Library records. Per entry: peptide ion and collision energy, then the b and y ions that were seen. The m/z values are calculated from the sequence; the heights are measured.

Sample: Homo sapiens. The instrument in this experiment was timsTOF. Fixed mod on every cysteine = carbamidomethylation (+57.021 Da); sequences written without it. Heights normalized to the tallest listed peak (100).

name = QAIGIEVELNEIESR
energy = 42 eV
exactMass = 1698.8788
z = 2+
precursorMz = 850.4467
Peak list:
313.187=6 b_3+, 370.208=41 b_4+, 391.194=57 y_3+,
483.293=100 b_5+, 504.278=28 y_4+, 612.335=16 b_6+,
633.320=15 y_5+, 747.363=52 y_6+, 840.446=24 b_8+,
860.447=34 y_7+, 989.490=47 y_8+, 1088.558=36 y_9+,
1217.601=69 y_10+, 1387.706=17 y_12+, 1500.790=15 y_13+

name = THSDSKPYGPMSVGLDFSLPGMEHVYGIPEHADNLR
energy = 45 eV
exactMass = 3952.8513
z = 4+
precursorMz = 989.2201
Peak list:
239.114=37 b_2+, 402.246=45 y_3+, 458.712=78 b_8++,
487.222=64 b_9++, 517.273=29 y_4+, 561.289=54 y_10++,
588.310=34 y_5+, 644.785=47 b_12++, 656.300=39 b_6+,
692.354=64 y_12++, 694.319=33 b_13++, 725.369=19 y_6+,
760.884=28 y_13++, 779.372=7 b_15++, 836.885=100 b_16++,
910.420=52 b_17++, 919.436=72 y_16++, 951.464=28 y_8+,
953.936=18 b_18++, 967.963=29 y_17++, 973.437=26 b_9+,
1024.505=31 y_18++, 1064.548=25 y_9+, 1121.570=41 y_10+,
1141.555=24 y_20++, 1199.068=19 y_21++, 1284.121=29 y_23++,
1284.633=44 y_11+, 1333.655=31 y_24++, 1387.631=13 b_13+

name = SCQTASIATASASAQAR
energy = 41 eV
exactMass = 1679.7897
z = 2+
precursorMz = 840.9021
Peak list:
532.284=51 y_5+, 548.213=52 b_5+, 603.321=39 y_6+,
635.245=35 b_6+, 690.353=100 y_7+, 761.390=64 y_8+,
819.367=44 b_8+, 862.438=56 y_9+, 933.475=32 y_10+,
1046.559=46 y_11+, 1133.591=51 y_12+

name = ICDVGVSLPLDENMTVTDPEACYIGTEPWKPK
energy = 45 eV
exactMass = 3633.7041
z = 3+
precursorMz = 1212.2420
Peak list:
389.149=44 b_3+, 488.217=100 b_4+, 545.239=63 b_5+,
644.307=70 b_6+, 655.393=28 y_5+, 731.339=47 b_7+,
838.411=25 y_14++, 844.423=44 b_8+, 942.504=46 y_8+,
946.448=39 y_16++, 1046.506=38 y_18++, 1396.151=8 y_24++,
1452.693=13 y_25++, 1496.209=18 y_26++, 1623.788=37 y_29++

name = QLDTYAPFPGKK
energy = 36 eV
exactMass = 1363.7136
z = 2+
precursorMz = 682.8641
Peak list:
242.150=100 b_2+, 332.229=94 y_3+, 357.177=38 b_3+,
429.282=84 y_4+, 458.225=93 b_4+, 576.350=87 y_5+,
673.403=92 y_6+, 744.440=26 y_7+, 936.446=61 b_8+,
1008.551=47 y_9+, 1123.578=98 y_10+

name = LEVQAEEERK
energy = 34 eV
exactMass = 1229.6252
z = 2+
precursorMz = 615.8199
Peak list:
243.134=44 b_2+, 342.202=53 b_3+, 432.257=64 y_3+,
470.261=57 b_4+, 541.298=39 b_5+, 561.299=100 y_4+,
690.342=34 y_5+, 761.379=85 y_6+, 889.437=94 y_7+,
988.506=62 y_8+, 1084.527=35 b_9+, 1117.548=18 y_9+

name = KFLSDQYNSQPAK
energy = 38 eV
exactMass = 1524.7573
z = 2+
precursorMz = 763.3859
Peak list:
315.203=63 y_3+, 389.255=100 b_3+, 476.287=35 b_4+,
530.293=7 y_5+, 591.314=44 b_5+, 807.400=50 y_7+,
882.436=60 b_7+, 996.479=34 b_8+